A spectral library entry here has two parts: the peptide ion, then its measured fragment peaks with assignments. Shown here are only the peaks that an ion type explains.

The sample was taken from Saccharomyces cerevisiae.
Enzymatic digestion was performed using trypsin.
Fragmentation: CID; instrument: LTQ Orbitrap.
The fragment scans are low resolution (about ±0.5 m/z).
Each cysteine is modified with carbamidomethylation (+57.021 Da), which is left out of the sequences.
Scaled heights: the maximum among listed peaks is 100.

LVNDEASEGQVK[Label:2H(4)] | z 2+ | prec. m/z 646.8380
185.22 2 a(2)
213.19 10 b(2)
250.27 6 y(2)
327.19 6 b(3)
378.38 6 y(3)
435.35 33 y(4)
442.35 9 b(4)
540.68 38 y(10)++
543.36 5 a(5)
553.22 6 b(5)-H2O
564.53 14 y(5)
571.43 13 b(5)
624.43 9 b(6)-H2O
625.40 15 b(6)-NH3
638.18 32 p-H2O++
651.50 6 y(6)
652.34 2 y(6) M+1
704.51 5 y(7)-H2O
711.36 3 b(7)-H2O
722.48 60 y(7)
723.47 4 y(7) M+1
729.53 5 b(7)
840.42 6 b(8)-H2O
851.52 32 y(8)
858.41 14 b(8)
966.46 23 y(9)
967.35 2 y(9) M+1
1043.46 16 b(10)
1044.49 3 b(10) M+1
1080.51 100 y(10)
1081.55 13 y(10) M+1
1125.45 6 b(11)-NH3
1142.50 24 b(11)
1143.63 3 b(11) M+1
Confidence: 0.99

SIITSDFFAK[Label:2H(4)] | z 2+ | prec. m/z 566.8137
173.03 21 a(2)
201.06 23 b(2)
314.24 10 b(3)
415.34 11 b(4)
466.72 36 y(8)++
502.45 2 b(5)
516.32 9 y(4)
557.72 34 p-H2O++
599.41 2 b(6)-H2O
631.47 7 y(5)
718.55 27 y(6)
719.70 2 y(6) M+1
819.53 71 y(7)
911.51 4 b(8)
932.76 100 y(8)
933.57 1 y(8) M+1
964.50 2 b(9)-H2O
982.43 2 b(9)
Confidence: 0.99

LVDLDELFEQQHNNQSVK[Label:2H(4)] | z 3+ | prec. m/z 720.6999
328.27 3 b(3)
534.94 3 y(9)-H2O++
608.69 4 y(10)++
682.04 16 y(11)++
738.52 7 y(12)++
803.17 7 y(13)++
860.56 31 y(14)++
917.22 13 y(15)++
974.47 100 y(16)++
1005.67 3 b(17)++
1023.85 4 y(17)++
Confidence: 0.99